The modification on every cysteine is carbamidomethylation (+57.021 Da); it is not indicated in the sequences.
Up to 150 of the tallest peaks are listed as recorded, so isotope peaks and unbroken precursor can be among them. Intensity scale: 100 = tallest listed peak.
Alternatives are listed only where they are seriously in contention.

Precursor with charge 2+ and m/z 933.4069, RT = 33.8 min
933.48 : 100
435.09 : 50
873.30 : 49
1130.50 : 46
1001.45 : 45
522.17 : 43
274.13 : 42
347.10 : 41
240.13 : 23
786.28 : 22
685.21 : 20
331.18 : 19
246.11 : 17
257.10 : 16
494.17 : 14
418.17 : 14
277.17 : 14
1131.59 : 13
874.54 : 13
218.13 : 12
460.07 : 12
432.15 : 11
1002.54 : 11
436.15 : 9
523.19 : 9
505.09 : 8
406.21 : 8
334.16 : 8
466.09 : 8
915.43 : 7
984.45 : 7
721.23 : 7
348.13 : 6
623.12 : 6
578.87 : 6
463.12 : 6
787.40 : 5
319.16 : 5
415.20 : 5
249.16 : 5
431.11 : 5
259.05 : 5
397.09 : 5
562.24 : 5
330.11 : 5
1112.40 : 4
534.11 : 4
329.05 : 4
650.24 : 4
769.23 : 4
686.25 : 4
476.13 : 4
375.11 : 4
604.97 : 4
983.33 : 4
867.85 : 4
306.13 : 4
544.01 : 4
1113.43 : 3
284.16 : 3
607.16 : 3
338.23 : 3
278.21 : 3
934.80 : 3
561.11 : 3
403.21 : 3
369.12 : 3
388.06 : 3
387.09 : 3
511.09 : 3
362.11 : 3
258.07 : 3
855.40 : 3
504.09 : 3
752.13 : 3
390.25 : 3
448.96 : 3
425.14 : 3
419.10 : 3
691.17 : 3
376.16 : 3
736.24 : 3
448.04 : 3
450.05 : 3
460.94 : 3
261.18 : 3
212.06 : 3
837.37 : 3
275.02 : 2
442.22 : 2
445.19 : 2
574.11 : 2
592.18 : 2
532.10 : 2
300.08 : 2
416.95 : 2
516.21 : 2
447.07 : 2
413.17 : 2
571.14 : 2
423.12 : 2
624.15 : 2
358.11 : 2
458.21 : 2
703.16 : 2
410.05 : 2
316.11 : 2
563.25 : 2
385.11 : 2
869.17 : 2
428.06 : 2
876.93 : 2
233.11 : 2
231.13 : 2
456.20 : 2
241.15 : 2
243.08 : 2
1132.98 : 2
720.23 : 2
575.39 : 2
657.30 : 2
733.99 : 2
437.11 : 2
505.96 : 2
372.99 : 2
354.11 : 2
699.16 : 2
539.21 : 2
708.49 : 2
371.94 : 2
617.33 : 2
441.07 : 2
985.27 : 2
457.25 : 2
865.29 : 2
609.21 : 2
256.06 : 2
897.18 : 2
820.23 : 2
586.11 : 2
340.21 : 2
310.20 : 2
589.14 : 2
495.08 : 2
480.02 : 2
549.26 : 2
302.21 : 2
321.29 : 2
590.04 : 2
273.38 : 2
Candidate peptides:
1. LCGEFEEQSTYSPYR - low
2. ICGEFEEQSTYSPYR - low
I/L variants: identical fragment masses.
Precursor neutral mass: 1864.799 Da
Peaks accounted for for the first candidate: a2 246.11 | b2-H2O 256.06 | b2 274.13 | b3 331.18 | y3-NH3 418.17 | y3-NH3 iso1 419.10 | a4 432.15 | y3 435.09 | y3 iso1 436.15 | b4 460.07 | b4 iso1 460.94 | y4-NH3 505.09 | y4-NH3 iso1 505.96 | y4 522.17 | y4 iso1 523.19 | b5-H2O 589.14 | b5 607.16 | y5 685.21 | y5 iso1 686.25 | b6 736.24 | y6-NH3 769.23 | y6 786.28 | y6 iso1 787.40 | b7 865.29 | y7 873.30 | y8-H2O 983.33 | y8 1001.45 | y8 iso1 1002.54 | y9-H2O 1112.40 | y9 1130.50 | y9 iso1 1131.59

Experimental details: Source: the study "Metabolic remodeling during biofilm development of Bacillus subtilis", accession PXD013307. Source species: Bacillus subtilis subsp. subtilis NCIB 3610 = ATCC 6051 = DSM 10. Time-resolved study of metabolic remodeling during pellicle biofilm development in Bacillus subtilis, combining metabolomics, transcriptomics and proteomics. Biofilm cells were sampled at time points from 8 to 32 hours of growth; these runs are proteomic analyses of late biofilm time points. Conditions of this sample: strain: NCIB 3610; material: pellicle biofilm cells; time: 28 h. Proteolysis was carried out with trypsin. MS/MS fragmentation: HCD. Fragment tolerance: 0.5 m/z.